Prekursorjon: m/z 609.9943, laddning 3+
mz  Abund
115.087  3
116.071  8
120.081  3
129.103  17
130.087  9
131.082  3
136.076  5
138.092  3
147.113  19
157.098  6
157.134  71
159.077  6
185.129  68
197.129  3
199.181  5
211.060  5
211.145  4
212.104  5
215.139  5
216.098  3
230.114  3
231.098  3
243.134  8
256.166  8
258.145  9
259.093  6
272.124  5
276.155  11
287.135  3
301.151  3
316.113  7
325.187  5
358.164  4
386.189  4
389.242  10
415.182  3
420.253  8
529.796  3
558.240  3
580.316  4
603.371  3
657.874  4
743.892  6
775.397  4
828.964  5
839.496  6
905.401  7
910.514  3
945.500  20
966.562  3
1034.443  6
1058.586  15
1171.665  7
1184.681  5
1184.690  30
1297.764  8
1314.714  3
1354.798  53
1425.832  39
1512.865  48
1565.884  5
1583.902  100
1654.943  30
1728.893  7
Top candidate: VGDE[+14.0157]VE[+14.0157]IIGLQEENKK (85%); something else (15%)
PTMs: methylation on E4 and methylation on E6
Precursor mass error: -0.8 ppm
Intensity explained: 15%
Source protein: Elongation factor Tu (tuf, P33166)
Organism: Bacillus subtilis
Precursor neutral mass: 1826.961 Da
Order not shown by the fragments: G9-L10, Q11-K15
Annotated peaks: 129.103 a2; 130.087 y1-NH3; 147.113 y1; 157.098 b2; 272.124 b3; 415.182 b4; 529.796 y9^2+; 657.874 y11^2+; 775.397 y6; 945.500 y8; 1058.586 y9; 1171.665 y10; 1314.714 y11; 1728.893 y15

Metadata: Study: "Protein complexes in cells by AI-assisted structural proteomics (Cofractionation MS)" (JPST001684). The sample was prepared from Bacillus subtilis subsp. subtilis str. 168. Sample details: strain: 168. The digesting enzyme was trypsin. Tandem mass spectra were obtained on Q Exactive.